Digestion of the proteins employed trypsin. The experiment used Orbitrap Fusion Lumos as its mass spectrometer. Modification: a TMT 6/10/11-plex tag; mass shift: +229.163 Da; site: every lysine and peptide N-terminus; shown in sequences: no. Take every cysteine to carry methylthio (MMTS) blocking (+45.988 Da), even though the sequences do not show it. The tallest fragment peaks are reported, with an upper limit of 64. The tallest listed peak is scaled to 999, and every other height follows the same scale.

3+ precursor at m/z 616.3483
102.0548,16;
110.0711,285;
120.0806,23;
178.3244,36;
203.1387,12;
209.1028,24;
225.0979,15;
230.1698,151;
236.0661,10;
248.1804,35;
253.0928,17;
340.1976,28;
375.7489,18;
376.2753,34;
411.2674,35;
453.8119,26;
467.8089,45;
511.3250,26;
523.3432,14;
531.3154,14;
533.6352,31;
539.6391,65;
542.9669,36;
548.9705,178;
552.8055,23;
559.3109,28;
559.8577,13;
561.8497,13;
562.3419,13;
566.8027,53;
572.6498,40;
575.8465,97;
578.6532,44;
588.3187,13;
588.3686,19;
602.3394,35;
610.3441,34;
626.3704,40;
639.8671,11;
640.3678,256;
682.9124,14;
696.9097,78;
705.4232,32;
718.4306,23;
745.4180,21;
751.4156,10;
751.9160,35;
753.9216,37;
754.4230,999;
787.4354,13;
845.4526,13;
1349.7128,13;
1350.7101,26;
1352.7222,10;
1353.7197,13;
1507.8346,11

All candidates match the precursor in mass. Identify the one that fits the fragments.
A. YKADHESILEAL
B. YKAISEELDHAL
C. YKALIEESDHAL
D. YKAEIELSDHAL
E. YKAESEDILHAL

YKAISEELDHAL, option B.

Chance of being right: 99%
Matched peaks: 203.1387 -> y2, 340.1976 -> y3, 375.7489 -> b2^2, 411.2674 -> b3^2, 467.8089 -> b4^2, 511.3250 -> b5^2, 575.8465 -> b6^2, 640.3678 -> b7^2, 696.9097 -> b8^2, 1507.8346 -> b9, 754.4230 -> b9^2, 745.4180 -> b9-H2O^2, 610.3441 -> precursor-H2O^3, 209.1028 -> internal HA, 225.0979 -> internal DH-CO, 253.0928 -> internal DH, 102.0548 -> imm(E), 110.0711 -> imm(H), 230.1698 -> intact tag